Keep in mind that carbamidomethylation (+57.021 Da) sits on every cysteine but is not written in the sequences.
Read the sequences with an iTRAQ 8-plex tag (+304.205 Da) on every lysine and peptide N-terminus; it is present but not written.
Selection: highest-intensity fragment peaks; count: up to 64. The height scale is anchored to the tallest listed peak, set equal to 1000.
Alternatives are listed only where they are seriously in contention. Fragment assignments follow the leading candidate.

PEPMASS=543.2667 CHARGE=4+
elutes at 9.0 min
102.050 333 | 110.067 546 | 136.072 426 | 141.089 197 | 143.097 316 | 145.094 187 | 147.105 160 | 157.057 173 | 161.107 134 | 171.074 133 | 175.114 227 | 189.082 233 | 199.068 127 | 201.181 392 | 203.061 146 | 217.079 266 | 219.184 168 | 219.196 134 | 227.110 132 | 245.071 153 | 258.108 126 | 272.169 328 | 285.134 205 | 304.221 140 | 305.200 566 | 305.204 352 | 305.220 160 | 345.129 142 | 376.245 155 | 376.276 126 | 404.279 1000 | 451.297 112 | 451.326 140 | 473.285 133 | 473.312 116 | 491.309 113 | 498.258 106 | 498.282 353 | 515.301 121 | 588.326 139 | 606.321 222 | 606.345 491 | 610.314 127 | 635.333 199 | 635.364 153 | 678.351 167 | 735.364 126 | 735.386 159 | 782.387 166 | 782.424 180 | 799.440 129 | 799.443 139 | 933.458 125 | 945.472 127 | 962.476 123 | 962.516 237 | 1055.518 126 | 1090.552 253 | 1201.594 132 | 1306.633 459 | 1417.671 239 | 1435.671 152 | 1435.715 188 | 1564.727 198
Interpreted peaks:
272.169	y2
404.279	b1
473.312	b2-H2O
491.309	b2
498.282	y4-NH3
515.301	y4
588.326	b3-H2O
606.345	b3
610.314	y9++
635.333	y5-NH3
735.386	b4
799.440	y6
933.458	b6-H2O
945.472	y7-NH3
1090.552	y8
1201.594	y9-H2O
1306.633	y10
1417.671	y11-H2O
1435.671	y11
1564.727	y12
Peptide call: VSDEESEQYFHSRPR (prob. 0.99)
Chemical formula: C86[13C]7H140N27[15N]O32
Calculated monoisotopic mass: 2169.0394 Da
Explained intensity: 36%
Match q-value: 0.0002
Protein match: NAD(P)H-hydrate epimerase (Ahy_A08g038486, A0A445BTK6)
Location: 425-439
Organism: Arachis hypogaea
Observed mass: 2169.038 Da
Residues the ladder does not order: Q8-Y9, F10-H11, S12-R13, P14-R15

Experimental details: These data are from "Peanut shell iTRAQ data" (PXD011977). The sample was sourced from Arachis hypogaea. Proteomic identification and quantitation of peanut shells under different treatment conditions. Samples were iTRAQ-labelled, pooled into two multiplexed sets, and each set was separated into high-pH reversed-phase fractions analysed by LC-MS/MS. Sample details: run type: fraction series; material: shell; extract: high-pH reversed-phase peptide fraction; itraq channels: mixed treatment conditions. Digestion protease: trypsin. Acquisition was done on TripleTOF 5600.